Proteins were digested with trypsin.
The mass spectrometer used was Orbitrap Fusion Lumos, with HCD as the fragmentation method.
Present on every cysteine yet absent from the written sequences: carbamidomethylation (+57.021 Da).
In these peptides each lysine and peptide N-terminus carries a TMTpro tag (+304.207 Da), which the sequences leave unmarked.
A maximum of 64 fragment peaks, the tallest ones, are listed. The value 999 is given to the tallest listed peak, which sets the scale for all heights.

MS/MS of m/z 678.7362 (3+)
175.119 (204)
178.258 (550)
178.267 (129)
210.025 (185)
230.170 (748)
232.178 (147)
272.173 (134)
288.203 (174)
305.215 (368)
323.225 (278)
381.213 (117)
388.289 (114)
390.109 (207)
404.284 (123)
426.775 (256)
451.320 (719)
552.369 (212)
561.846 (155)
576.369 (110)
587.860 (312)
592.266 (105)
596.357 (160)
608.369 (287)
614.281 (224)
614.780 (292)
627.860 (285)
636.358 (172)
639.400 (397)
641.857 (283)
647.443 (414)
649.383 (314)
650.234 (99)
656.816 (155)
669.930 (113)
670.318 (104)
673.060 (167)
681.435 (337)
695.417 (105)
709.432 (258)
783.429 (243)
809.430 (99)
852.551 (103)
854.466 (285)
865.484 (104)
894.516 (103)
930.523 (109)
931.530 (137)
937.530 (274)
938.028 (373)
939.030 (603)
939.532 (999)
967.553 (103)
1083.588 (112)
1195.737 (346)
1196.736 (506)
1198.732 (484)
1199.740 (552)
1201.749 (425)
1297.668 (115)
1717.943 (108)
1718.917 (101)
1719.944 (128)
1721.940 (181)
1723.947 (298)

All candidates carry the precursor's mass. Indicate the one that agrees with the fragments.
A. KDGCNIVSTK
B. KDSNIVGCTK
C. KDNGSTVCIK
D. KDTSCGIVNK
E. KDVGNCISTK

The peptide is KDVGNCISTK (E). Matched fragment ions of the b and y series: 6 for A, 5 for B, 4 for C, 4 for D and 9 for E.

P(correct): 99%
Labelled peaks:
ion	m/z
cleaved tag	305.215
b2++	426.775
y1	451.320
y2	552.369
b5++	561.846
y3	639.400
b6++	641.857
precursor-NH3+++	673.060
b9-H2O++	783.429
b2	852.551
y7	1083.588
y9	1297.668